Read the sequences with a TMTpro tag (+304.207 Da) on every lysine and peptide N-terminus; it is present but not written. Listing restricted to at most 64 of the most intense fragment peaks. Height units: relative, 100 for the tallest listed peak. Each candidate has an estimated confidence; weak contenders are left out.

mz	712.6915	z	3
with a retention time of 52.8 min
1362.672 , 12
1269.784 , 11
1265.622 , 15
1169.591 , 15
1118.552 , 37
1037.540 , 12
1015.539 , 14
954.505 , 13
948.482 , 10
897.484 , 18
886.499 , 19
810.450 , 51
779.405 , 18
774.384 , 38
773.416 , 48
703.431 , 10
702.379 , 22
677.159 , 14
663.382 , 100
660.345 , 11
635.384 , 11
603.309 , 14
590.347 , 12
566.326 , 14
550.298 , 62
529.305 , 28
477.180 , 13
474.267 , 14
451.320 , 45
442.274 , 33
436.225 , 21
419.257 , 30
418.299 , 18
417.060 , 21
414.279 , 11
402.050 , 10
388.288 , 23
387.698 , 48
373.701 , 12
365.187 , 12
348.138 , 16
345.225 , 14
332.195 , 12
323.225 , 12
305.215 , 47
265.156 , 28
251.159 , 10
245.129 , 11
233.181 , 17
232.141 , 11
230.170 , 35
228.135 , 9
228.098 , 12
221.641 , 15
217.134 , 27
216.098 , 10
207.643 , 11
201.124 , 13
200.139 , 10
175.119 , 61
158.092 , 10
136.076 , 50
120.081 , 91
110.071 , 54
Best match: HSMNPFCEIAVEEAVR
Conf.: 0.99
Mods: only the fixed ones
Protein: Electron transfer flavoprotein subunit beta (ETFB, P38117)
Location: 36-51
Protein's organism: Homo sapiens
Neutral mass: 2135.053 Da
Residues the ladder does not order: A14-V15
Identified fragments: {"120.081": "immonium F", "175.119": "y(1)", "110.071": "immonium H", "387.698": "b(4)++", "773.416": "y(7)", "305.215": "cleaved tag", "774.384": "b(4)", "1118.552": "y(10)", "442.274": "b(1)", "265.156": "b(2)++", "529.305": "b(2)", "217.134": "internal PF-CO", "702.379": "y(6)", "436.225": "b(5)++", "886.499": "y(8)", "348.138": "internal PFC", "221.641": "b(1)++", "1265.622": "y(11)", "345.225": "y(3)", "603.309": "y(5)", "474.267": "y(4)", "1015.539": "y(9)", "477.180": "internal PFCE", "1362.672": "y(12)", "660.345": "b(3)", "414.279": "a(1)", "245.129": "internal PF", "158.092": "y(1)-NH3"}

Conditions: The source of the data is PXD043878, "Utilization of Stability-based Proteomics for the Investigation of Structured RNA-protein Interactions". The biological material was derived from Homo sapiens. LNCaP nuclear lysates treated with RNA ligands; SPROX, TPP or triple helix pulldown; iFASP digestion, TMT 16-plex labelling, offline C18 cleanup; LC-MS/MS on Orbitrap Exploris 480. Recorded for this sample: strain: LNCaP; material: nuclear lysate. Proteolysis was carried out with trypsin. The instrument was Orbitrap Exploris 480, and the fragmentation method was HCD.